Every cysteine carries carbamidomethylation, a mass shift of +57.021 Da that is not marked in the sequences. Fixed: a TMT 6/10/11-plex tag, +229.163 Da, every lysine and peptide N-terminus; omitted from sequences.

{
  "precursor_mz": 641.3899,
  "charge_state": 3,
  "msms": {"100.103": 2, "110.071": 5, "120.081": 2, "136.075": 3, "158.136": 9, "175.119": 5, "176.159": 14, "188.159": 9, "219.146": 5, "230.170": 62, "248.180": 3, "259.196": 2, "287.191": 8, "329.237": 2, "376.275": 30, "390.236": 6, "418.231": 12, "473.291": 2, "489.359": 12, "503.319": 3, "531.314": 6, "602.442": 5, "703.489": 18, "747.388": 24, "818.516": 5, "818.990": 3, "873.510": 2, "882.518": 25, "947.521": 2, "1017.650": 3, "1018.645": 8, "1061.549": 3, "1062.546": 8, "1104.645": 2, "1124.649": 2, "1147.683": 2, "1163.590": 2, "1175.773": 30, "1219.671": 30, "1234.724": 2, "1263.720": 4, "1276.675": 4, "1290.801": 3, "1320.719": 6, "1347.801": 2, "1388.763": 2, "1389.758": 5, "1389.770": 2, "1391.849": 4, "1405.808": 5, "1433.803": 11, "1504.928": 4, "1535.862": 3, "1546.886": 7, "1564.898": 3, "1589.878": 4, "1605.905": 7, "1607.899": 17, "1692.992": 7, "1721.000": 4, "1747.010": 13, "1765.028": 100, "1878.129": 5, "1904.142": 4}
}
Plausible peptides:
1) GMLTDKDTLIK - 99%
Mods: only the fixed ones
Explained intensity: 49%
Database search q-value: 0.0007
Source protein: Suppressor of Ty 6 homolog (NEMVEDRAFT_v1g192816, A7SRR7)
Protein positions: 130-140
Protein's organism: Nematostella vectensis
Ions assigned:
ion	m/z
intact tag	230.170
b7	1219.671
y6	1175.773
y1	376.275
b5	747.388
y4	703.489
b2	418.231
y2	489.359
b9	1433.803
b1	287.191
b10	1546.886
b8	1320.719
b3	531.314
a2	390.236
a9	1405.808
y3	602.442
y5	818.516
y8	1391.849
y9	1504.928
y7	1290.801
a3	503.319
a1	259.196
b6	1104.645

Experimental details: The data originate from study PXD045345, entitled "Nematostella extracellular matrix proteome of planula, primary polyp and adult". The analysed material came from Nematostella vectensis. Sample conditions: material: decellularized mesoglea (extracellular matrix). The sample was digested using trypsin. Data were collected on Q Exactive.